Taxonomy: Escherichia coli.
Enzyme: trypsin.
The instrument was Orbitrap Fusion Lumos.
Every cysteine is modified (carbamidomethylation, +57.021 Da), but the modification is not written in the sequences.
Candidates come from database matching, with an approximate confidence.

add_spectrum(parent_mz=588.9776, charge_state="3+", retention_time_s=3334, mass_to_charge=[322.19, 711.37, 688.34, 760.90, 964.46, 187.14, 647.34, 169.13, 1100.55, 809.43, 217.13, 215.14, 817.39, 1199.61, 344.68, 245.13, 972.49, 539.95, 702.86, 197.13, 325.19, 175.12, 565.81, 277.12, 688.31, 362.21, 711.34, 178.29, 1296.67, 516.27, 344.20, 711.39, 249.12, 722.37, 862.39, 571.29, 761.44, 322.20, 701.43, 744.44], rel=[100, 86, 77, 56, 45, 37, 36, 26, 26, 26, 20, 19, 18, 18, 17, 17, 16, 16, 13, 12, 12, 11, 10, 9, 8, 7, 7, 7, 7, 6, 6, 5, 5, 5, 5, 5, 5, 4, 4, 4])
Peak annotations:
m/z 175.12: y1 +R
m/z 322.19: y2 +F
m/z 516.27: y8(2+)
m/z 565.81: y9(2+) +V
m/z 647.34: y10(2+) +Y
m/z 711.37: y11(2+) +Q
m/z 760.90: y12(2+) +V
m/z 809.43: y13(2+) +P
m/z 539.95: y13(3+)
m/z 245.13: b2 +FP
m/z 344.20: b3 +V
m/z 722.37: b12(2+)
m/z 702.86: y11-NH3(2+)
m/z 217.13: a2
m/z 169.13: int PV-CO
m/z 197.13: int PV
m/z 325.19: int PVQ
Suggested sequence: FPVQYVNRPNLDFR, probability 0.99
Modifications: none
Molecular formula: C82H121N23O21
Intensity explained: 56%
Bonds covered: 8 of 13
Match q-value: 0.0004
Species: Escherichia coli
Precursor neutral mass: 1763.911 Da
Residues whose order the peaks leave open: N7-D12